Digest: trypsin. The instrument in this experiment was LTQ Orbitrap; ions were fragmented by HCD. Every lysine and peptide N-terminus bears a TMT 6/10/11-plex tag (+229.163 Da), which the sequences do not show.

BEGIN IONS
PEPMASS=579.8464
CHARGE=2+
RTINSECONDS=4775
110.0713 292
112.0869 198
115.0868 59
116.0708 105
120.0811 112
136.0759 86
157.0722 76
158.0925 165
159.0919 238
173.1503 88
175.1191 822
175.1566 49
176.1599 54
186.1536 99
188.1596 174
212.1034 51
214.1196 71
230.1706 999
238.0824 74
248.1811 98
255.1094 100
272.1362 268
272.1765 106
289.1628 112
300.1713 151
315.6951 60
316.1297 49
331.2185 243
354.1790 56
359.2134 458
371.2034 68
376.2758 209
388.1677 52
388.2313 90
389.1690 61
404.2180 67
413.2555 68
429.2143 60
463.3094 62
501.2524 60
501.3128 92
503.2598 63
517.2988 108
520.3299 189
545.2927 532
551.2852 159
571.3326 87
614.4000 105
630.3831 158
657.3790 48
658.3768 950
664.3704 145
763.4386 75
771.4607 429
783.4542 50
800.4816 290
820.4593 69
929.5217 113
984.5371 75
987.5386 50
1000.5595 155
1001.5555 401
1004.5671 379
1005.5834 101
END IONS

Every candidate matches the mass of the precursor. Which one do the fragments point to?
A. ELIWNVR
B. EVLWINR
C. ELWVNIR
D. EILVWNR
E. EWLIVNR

E, peptide EWLIVNR.

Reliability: secure
Fragment ions:
230.1706	cleaved tag
658.3768	b3
175.1191	y1
545.2927	b2
359.2134	b1
771.4607	b4
800.4816	y6
272.1362	y2-NH3
331.2185	a1
159.0919	immonium W
112.0869	immonium R-NH3
158.0925	y1-NH3
630.3831	a3
300.1713	internal-WL
289.1628	y2
517.2988	a2
272.1765	internal-WL-CO
614.4000	y5
501.3128	y4
388.2313	y3
571.3326	parent-NH3²⁺
214.1196	internal-VN
413.2555	internal-WLI
371.2034	y3-NH3
783.4542	y6-NH3